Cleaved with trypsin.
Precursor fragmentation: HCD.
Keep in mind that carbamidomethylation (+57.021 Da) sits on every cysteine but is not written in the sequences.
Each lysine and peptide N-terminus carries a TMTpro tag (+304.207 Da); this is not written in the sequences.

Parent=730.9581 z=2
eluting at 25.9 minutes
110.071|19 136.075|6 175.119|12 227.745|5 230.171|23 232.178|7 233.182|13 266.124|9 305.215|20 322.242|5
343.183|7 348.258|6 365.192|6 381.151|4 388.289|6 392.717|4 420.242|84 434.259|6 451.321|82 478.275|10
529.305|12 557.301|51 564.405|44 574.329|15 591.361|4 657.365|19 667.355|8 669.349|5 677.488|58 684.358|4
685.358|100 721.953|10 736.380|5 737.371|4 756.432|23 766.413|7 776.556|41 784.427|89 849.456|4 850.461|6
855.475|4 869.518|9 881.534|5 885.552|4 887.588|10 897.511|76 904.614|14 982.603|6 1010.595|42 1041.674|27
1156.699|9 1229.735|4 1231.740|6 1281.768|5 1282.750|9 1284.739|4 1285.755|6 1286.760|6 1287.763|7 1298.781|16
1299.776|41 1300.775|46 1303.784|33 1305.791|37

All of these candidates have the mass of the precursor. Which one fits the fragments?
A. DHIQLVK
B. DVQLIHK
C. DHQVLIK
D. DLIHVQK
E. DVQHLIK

Answer C: DHQVLIK. In terms of matched b and y ions, the counts are 6 for A, 4 for B, 13 for C, 4 for D and 9 for E.

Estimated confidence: 99%
Fragment annotation: 451.321: y1 +K; 564.405: y2 +I; 677.488: y3 +L; 776.556: y4 +V; 904.614: y5 +Q; 1041.674: y6 +H; 420.242: b1 +D; 557.301: b2 +H; 685.358: b3 +Q; 784.427: b4 +V; 392.717: b4²⁺; 897.511: b5 +L; 1010.595: b6 +I; 887.588: y5-NH3; 667.355: b3-H2O; 766.413: b4-H2O; 529.305: a2; 657.365: a3; 756.432: a4; 869.518: a5; 982.603: a6; 721.953: p-H2O²⁺; 266.124: internal-HQ; 365.192: internal-HQV; 478.275: internal-HQVL; 110.071: imm(H); 305.215: cleaved tag